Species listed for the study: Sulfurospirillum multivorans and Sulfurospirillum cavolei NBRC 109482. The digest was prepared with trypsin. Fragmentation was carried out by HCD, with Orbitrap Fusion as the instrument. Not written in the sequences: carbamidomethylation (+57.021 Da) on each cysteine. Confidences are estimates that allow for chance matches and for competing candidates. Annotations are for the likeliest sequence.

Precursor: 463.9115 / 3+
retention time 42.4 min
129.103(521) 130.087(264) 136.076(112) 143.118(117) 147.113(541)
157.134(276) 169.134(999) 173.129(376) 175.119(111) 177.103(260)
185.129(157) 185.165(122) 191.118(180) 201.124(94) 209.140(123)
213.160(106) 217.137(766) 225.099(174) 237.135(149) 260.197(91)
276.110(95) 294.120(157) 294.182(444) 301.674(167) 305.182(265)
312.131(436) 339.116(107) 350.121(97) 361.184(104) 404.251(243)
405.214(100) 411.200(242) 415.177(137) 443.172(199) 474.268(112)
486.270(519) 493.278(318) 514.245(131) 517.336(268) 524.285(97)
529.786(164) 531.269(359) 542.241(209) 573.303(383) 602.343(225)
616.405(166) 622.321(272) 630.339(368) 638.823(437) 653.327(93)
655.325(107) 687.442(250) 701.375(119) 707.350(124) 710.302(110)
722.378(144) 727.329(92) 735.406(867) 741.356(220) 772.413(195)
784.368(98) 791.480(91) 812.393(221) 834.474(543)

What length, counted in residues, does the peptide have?
12 residues long.

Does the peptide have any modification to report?
Nope.

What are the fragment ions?
y(1) = 147.113, y(2) = 294.182, y(4) = 493.278, y(5) = 622.321, y(6) = 735.406, y(7) = 834.474, y(8)^2 = 486.270, y(9)^2 = 529.786, y(10)^2 = 573.303, y(11)^2 = 638.823, b(6) = 655.325, y(1)-18 = 129.103, y(1)-17 = 130.087, y(3)-17 = 405.214, a(2) = 217.137, int(SSH-18) = 294.120, int(SSH) = 312.131, int(SSHV) = 411.200, int(MSSH) = 443.172

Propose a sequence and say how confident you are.
IMSSHVLEAQFK - high

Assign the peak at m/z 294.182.
That's y(2) at m/z 294.182, in other words the last 2 residues (FK), charge 1+.

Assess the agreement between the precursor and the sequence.
theoretical_mz=463.9114; error=+0.3 ppm.

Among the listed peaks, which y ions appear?
y1, y2, y4, y5, y6, y7, y8, y9, y10 and y11.

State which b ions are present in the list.
b6.